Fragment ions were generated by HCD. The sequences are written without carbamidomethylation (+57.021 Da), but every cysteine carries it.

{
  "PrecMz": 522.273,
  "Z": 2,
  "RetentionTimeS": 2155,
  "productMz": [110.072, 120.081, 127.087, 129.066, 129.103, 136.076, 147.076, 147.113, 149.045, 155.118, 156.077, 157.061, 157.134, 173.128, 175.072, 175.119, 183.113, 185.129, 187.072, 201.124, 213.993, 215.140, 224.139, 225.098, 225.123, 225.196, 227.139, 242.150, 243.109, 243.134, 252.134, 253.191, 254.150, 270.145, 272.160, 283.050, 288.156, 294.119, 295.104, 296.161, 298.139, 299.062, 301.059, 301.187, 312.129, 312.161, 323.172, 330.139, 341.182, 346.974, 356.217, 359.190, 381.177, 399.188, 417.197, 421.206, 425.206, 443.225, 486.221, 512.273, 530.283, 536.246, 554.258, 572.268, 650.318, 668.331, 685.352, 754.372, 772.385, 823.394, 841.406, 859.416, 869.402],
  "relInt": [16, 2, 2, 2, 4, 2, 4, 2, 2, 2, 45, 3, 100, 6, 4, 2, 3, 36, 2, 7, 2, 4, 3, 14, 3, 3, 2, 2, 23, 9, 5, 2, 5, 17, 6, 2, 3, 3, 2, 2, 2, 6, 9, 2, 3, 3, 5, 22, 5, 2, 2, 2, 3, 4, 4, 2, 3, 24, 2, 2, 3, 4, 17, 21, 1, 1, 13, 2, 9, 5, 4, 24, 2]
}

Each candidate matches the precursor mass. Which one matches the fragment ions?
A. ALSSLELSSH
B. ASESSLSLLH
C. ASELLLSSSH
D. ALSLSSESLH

A = ALSSLELSSH.

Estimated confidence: 99%
Ion assignments: 156.077 -> y1; 243.109 -> y2; 330.139 -> y3; 443.225 -> y4; 572.268 -> y5; 685.352 -> y6; 772.385 -> y7; 859.416 -> y8; 185.129 -> b2; 272.160 -> b3; 359.190 -> b4; 225.098 -> y2-H2O; 312.129 -> y3-H2O; 554.258 -> y5-H2O; 754.372 -> y7-H2O; 841.406 -> y8-H2O; 421.206 -> y8-H2O++; 254.150 -> b3-H2O; 341.182 -> b4-H2O; 157.134 -> a2; 147.076 -> internal-SS-CO; 157.061 -> internal-SS-H2O; 173.128 -> internal-LS-CO; 175.072 -> internal-SS; 183.113 -> internal-LS-H2O; 201.124 -> internal-LS; 215.140 -> internal-LE-CO; 225.123 -> internal-LE-H2O; 243.134 -> internal-LE; 270.145 -> internal-LSS-H2O; 288.156 -> internal-LSS; 356.217 -> internal-LEL; 417.197 -> internal-SSLE; 110.072 -> immonium H